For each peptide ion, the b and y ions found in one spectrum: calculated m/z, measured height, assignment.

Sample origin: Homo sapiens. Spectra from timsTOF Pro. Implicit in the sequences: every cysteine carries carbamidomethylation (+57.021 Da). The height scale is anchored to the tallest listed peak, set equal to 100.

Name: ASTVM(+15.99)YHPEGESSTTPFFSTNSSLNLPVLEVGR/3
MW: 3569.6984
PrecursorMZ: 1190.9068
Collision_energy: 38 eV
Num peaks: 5
460.2514 100 y4
769.4567 31 y7
882.5407 39 y8
989.0256 33 y18 2+
996.5837 49 y9

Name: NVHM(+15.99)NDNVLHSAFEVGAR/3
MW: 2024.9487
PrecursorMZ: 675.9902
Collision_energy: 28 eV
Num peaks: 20
266.1479 40 y5 2+
351.1775 100 b3
402.2459 43 y4
470.7007 52 b8 2+
487.2462 61 y9 2+
595.7722 59 b10 2+
612.2559 42 b5
639.2882 39 b11 2+
650.3439 67 y12 2+
674.8068 66 b12 2+
678.3569 30 y6
727.2828 29 b6
749.3940 28 y7
764.8788 64 y14 2+
836.4261 26 y8
838.3965 45 y15 2+
841.3257 43 b7
940.3942 6 b8
1053.4781 32 b9
1086.5691 21 y10

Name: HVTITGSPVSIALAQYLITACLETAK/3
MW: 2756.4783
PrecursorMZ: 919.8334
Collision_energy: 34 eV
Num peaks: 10
560.3076 60 y10 2+
609.3355 64 b6
792.3920 41 y7
819.9461 46 b16 2+
892.4887 29 b9
893.4397 100 y8
933.0302 49 b18 2+
983.5540 48 b19 2+
1006.5237 31 y9
1155.6300 19 b22 2+

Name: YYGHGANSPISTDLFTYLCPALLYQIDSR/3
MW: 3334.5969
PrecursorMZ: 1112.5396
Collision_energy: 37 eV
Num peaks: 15
262.1510 64 y2
490.2620 60 y4
521.2143 21 b4
618.3206 50 y5
668.3399 83 y11 2+
724.8820 100 y12 2+
781.3839 28 y6
1000.9731 50 b18 2+
1080.9884 50 b19 2+
1129.5148 89 b20 2+
1147.5167 43 b11
1175.6418 31 y10
1248.5643 22 b12
1278.1174 77 b23 2+
1335.6726 45 y11

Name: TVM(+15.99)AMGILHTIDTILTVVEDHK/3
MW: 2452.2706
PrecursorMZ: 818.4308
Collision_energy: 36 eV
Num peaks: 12
284.1717 65 y2
348.1588 9 b3
419.1959 100 b4
550.2364 15 b5
627.3097 72 y5
726.3781 46 y6
742.4037 7 y13 2+
757.3913 35 b14 2+
827.4258 66 y7
833.4260 61 b8
940.5098 64 y8
1053.5668 69 y19 2+

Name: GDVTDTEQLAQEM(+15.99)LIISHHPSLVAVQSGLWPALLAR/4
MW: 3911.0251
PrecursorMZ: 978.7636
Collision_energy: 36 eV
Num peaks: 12
488.1987 76 b5
543.3613 55 y5
606.3484 68 y11 2+
640.4141 47 y6
826.4934 73 y7
939.5775 54 y8
958.0493 100 y18 2+
959.4316 53 b9
996.5989 53 y9
1083.6310 35 y10
1116.5337 50 b20 2+
1158.5273 34 b11